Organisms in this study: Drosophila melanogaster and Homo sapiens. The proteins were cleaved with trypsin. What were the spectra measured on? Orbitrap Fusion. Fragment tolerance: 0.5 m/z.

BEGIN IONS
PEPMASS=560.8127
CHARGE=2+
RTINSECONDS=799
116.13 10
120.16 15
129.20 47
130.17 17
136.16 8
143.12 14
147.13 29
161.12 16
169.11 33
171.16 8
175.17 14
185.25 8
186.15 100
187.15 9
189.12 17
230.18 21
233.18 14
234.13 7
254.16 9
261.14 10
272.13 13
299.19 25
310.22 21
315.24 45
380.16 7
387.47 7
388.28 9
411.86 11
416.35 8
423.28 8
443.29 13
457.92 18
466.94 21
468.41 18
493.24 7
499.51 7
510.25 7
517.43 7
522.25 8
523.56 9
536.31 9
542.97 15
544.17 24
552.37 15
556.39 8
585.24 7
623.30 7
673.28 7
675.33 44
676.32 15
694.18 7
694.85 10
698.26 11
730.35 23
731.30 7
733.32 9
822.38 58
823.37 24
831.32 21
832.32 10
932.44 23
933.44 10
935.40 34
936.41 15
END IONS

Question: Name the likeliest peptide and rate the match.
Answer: GQLFMTKPAK
Reliability: high
Other contenders: none in contention

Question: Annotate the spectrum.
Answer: 120.16 (F immonium); 129.20 (y(1)-18); 147.13 (y(1)); 169.11 (b(2)-17); 186.15 (b(2)); 299.19 (b(3)); 315.24 (y(3)); 411.86 (y(7)^2); 443.29 (y(4)); 468.41 (y(8)^2); 544.17 (y(5)); 675.33 (y(6)); 676.32 (y(6) iso1); 822.38 (y(7)); 823.37 (y(7) iso1); 935.40 (y(8)); 936.41 (y(8) iso1)

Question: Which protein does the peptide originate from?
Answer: Integrator complex subunit 14 (IntS14, Q9VPY0, Drosophila melanogaster), residues 181 to 190.

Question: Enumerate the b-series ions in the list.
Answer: b2 and b3.